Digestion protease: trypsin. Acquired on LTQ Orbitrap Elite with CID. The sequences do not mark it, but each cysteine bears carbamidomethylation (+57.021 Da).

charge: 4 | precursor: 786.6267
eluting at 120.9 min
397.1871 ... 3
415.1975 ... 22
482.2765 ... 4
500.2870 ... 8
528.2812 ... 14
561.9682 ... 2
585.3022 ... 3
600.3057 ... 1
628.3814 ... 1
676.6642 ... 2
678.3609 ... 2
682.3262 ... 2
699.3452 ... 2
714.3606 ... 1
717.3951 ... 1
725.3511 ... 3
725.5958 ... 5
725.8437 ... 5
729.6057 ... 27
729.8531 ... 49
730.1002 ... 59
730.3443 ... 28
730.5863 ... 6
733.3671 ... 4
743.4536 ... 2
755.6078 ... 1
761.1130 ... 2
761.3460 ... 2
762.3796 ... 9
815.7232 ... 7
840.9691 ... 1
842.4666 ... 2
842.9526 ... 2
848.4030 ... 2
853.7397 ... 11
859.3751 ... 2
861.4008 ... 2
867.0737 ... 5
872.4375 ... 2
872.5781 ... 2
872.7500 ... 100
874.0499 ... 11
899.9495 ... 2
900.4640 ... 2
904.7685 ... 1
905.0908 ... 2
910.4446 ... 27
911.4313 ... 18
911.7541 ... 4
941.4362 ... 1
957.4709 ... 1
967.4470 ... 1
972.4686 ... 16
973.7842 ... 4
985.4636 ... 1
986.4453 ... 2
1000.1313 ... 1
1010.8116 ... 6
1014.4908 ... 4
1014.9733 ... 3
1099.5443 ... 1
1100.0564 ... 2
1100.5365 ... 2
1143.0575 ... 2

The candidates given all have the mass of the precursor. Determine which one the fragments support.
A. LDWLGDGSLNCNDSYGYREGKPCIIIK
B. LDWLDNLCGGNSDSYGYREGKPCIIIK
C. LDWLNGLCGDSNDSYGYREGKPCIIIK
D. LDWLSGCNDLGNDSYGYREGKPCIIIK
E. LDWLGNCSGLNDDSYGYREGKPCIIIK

Best fit: E
b and y ions matched to peaks: 14 for A, 11 for B, 13 for C, 13 for D and 24 for E.

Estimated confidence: 0.99
Annotated peaks: y6 743.4536 | y12++ 717.3951 | y14+++ +SY 561.9682 | y15++ +D 899.9495 | y15+++ 600.3057 | y16++ +D 957.4709 | y17++ +N 1014.4908 | y17+++ 676.6642 | y18+++ +L 714.3606 | y19++ +G 1099.5443 | y19+++ 733.3671 | y20++ +S 1143.0575 | y20+++ 762.3796 | y21+++ +C 815.7232 | y22+++ +N 853.7397 | y23+++ +G 872.7500 | y24+++ +L 910.4446 | y25+++ +W 972.4686 | y26+++ +D 1010.8116 | b3 +LDW 415.1975 | b4 +L 528.2812 | b5 +G 585.3022 | b6 +N 699.3452 | b7 +C 859.3751 | b3-H2O 397.1871 | b6-NH3 682.3262 | a4 500.2870